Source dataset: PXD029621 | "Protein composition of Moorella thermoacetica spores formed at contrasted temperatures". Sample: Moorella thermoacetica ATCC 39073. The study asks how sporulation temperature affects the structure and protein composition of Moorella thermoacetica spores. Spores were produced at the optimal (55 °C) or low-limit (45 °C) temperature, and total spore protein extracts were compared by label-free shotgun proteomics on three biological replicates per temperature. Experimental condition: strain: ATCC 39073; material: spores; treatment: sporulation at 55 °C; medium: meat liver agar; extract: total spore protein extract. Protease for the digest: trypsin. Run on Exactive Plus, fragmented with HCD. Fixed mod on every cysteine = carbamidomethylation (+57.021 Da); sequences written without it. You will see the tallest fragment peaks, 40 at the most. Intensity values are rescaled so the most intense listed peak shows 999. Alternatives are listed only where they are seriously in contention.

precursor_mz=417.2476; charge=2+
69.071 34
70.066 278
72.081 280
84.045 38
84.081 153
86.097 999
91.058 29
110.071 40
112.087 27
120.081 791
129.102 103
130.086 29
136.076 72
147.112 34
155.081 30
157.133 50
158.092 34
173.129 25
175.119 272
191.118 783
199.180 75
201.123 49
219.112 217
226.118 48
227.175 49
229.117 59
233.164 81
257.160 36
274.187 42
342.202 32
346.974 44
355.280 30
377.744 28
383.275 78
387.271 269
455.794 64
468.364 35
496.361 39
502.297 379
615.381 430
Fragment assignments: y1 (175.119) | y2 (274.187) | y3 (387.271) | y4 (502.297) | y5 (615.381) | b2 (219.112) | y1-NH3 (158.092) | y2-NH3 (257.160) | a2 (191.118) | internal-ID-CO (201.123) | internal-ID (229.117) | internal-IDL (342.202) | imm. V (72.081) | imm. L/I (86.097) | imm. R-NH3 (112.087) | imm. F (120.081)
Top candidate: AFIDLVR (prob. 0.99)
Modifications: none | Molecular formula: C39H64N10O10 | Calculated monoisotopic mass: 832.4807 Da | Matched intensity: 76% | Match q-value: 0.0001 | Residues the ladder does not order: A1-F2